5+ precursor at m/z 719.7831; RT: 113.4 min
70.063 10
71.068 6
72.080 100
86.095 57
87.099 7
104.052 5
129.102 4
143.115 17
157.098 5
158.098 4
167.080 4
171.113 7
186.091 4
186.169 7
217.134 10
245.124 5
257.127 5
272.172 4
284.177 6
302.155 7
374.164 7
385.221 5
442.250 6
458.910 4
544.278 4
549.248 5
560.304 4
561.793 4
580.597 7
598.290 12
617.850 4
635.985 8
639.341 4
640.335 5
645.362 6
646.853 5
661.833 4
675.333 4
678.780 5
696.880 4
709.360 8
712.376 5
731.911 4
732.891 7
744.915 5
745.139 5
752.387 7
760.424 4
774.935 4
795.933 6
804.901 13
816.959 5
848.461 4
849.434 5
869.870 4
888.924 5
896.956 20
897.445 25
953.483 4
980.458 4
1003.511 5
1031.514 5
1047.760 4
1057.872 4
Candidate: AVMLADIAHISGLVAAGVIPSPFEYADVVTTTTHK 0.90
Mods: none
Formula: C163H260N40O49S
Precursor mass error: -0.3 ppm
Order taken from the database: A1-V2, L4-S11, G12-L13, V14-A15, P20-S21, P22-T32, H34-K35
Fragment ions: y2 +HK (284.177), y3 +T (385.221), y14 2+ (804.901), y16 2+ +PS (896.956), y16 3+ (598.290), y17 2+ +I (953.483), y17 3+ (635.985), y19 2+ +GV (1031.514), b2 +AV (171.113), b3 +M (302.155), b11 2+ (561.793), b13 2+ +GL (646.853), b15 2+ +VA (731.911), b17 2+ +AG (795.933), y1-H2O (129.102), a2 (143.115), internal GV (157.098), immonium P (70.063), immonium V (72.080), immonium L/I (86.095), immonium M (104.052), immonium L/I isotope (87.099)

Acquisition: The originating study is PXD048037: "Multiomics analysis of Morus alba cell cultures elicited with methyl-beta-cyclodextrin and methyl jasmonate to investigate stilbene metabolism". Origin (species): Morus alba. Sample details: material: suspension culture cells; extract: total protein, phenol extraction, tryptic digest. Proteolysis was carried out with trypsin. Run on 6550 iFunnel Q-TOF LC/MS, fragmented with CID.